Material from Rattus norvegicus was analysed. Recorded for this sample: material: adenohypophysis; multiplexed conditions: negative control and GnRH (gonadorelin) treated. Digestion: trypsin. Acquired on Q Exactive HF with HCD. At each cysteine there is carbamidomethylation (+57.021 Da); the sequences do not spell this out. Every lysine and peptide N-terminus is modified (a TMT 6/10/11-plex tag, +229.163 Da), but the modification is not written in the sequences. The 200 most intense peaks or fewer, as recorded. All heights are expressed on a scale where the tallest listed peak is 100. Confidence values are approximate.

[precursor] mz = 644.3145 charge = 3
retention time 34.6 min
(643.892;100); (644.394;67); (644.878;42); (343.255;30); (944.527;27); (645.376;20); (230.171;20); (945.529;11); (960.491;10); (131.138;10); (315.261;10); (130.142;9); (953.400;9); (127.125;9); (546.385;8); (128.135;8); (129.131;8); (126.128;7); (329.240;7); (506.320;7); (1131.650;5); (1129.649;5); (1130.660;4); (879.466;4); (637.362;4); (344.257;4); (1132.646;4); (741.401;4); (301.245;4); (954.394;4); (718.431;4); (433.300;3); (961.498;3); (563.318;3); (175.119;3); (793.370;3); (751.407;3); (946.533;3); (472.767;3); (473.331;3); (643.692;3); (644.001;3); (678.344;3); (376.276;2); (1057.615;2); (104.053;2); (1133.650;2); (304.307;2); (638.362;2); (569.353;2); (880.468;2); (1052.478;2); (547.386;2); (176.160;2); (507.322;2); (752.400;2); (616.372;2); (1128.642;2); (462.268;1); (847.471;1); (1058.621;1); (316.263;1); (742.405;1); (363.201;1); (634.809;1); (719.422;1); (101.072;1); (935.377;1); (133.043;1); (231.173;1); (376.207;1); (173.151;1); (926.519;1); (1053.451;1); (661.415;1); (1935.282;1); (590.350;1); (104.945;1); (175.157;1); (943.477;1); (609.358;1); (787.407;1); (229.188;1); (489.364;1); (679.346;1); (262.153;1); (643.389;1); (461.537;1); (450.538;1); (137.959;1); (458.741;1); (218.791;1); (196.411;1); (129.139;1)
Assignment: IYMNQVCDDTVTSR (very strong)
Modified residues: only the fixed ones
Precursor error: +4.6 ppm
Bonds covered: 13 of 13
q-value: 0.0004
Source protein: Armadillo repeat-containing X-linked protein 3 (Armcx3, Q5XID7)
Observed mass: 1929.922 Da
Residues the ladder does not order: none
Labelled peaks: {"101.072": "immonium Q", "104.053": "immonium M", "126.128": "reporter ion", "127.125": "reporter ion", "128.135": "reporter ion", "129.131": "reporter ion", "129.139": "reporter ion", "130.142": "reporter ion", "131.138": "reporter ion", "133.043": "immonium C(cam)", "175.119": "y1", "230.171": "whole tag", "231.173": "whole tag iso1", "262.153": "y2", "315.261": "a1", "316.263": "a1 iso1", "343.255": "b1", "344.257": "b1 iso1", "363.201": "y3", "462.268": "y4", "506.320": "b2", "507.322": "b2 iso1", "563.318": "y5", "609.358": "a3", "637.362": "b3", "638.362": "b3 iso1", "678.344": "y6", "679.346": "y6 iso1", "751.407": "b4", "793.370": "y7", "879.466": "b5", "880.468": "b5 iso1", "953.400": "y8", "1052.478": "y9"}
Looks chimeric with: LPEGDLGK/2 at m/z 643.89, with y1 376.276, y2 433.300, y3 546.385, b3 569.353, y4 661.415, y5 718.431, b5 741.401, y6 847.471, y7 944.527